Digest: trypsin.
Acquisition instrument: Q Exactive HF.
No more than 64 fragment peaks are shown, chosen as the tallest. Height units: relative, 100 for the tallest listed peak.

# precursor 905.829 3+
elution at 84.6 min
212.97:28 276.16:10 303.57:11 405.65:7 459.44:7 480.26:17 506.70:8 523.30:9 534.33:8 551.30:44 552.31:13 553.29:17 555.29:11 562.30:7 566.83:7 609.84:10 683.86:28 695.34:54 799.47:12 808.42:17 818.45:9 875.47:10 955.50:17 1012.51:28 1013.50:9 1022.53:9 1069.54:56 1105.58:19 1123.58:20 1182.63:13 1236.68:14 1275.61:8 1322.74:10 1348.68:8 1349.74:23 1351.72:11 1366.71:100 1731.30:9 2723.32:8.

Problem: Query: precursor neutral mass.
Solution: By the relation M = (m/z − 1.00728) × 3, M is 2714.465 Da.

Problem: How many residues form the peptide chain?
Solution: A total of 26 residues.

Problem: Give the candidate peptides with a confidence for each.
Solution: APPWVPAVGFTLLPSLGGFLGAQYTR
Match confidence: very strong

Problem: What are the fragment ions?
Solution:
- 1366.71: y13
- 1069.54: y10
- 695.34: y6
- 551.30: b5
- 683.86: y13^2+
- 1012.51: y9
- 1349.74: b13
- 1123.58: b11
- 1105.58: b11-18
- 955.50: y8
- 808.42: y7
- 480.26: internal PPWV
- 1236.68: b12
- 1182.63: y11
- 276.16: y2
- 875.47: b9
- 818.45: b8
- 523.30: a5
- 1022.53: b10
- 1348.68: y13-18

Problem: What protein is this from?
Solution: Translocator protein (TSPO, P30535), residues 2 to 27.

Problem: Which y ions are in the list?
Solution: y2, y6, y7, y8, y9, y10, y11 and y13.

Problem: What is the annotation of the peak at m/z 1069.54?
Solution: The annotation at m/z 1069.54 is y10, which stands for the last 10 residues (GGFLGAQYTR), charge 1+.

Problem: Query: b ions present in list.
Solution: b5, b8, b9, b10, b11, b12 and b13.